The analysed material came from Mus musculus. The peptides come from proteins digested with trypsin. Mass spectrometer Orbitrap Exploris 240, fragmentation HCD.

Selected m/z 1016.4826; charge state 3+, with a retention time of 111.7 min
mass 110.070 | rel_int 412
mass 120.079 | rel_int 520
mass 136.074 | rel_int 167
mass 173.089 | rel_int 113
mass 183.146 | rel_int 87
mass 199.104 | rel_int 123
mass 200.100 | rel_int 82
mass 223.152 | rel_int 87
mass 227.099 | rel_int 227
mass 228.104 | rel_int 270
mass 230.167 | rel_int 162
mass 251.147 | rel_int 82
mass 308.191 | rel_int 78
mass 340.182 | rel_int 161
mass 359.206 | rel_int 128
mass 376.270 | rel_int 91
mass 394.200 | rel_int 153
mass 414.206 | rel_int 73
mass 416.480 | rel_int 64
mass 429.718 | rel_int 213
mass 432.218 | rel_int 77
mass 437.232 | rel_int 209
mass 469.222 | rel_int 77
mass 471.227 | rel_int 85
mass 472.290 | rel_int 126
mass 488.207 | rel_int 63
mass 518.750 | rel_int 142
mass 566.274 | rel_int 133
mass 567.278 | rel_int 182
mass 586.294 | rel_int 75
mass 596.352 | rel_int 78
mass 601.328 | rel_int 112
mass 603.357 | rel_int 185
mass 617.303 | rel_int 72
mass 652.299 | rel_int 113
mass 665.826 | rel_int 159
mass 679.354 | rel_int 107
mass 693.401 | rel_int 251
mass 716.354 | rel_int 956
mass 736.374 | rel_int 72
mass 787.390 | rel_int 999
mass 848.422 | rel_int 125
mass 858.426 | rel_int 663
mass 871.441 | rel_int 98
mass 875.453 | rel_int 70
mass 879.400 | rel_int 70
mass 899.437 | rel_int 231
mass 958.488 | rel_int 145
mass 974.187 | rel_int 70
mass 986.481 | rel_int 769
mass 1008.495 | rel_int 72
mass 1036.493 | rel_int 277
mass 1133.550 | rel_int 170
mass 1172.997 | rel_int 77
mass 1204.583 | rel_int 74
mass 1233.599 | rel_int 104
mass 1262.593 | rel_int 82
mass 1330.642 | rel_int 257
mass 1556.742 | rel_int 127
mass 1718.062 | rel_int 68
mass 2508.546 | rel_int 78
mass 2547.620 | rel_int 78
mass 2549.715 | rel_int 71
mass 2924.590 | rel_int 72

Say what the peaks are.
432.218 y3 +HIY
652.299 y5 +GY
1233.599 y10
617.303 y10^2
1330.642 y11 +P
665.826 y11^2
1556.742 y13 +PE
359.206 b1 +(tmt)-E
472.290 b2 +I
601.328 b3 +E
716.354 b4 +D
787.390 b5 +A
858.426 b6 +A
986.481 b7 +Q
1133.550 b8 +F
1204.583 b9 +A
414.206 y3-H2O
958.488 a7
173.089 internal AT
199.104 internal PE-CO
200.100 internal AQ
223.152 internal HI-CO
227.099 internal PE
251.147 internal HI
308.191 internal PPL
340.182 internal PLE
437.232 internal EPPL
469.222 internal PLEE
471.227 internal LGYH
566.274 internal PPLEE
679.354 internal PPLEEL
110.070 immonium H
120.079 immonium F
136.074 immonium Y
230.167 cleaved tag

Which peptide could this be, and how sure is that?
(tmt)-EIEDAAQFATADPEPPLEELGYHIY
Chance of being right: 0.99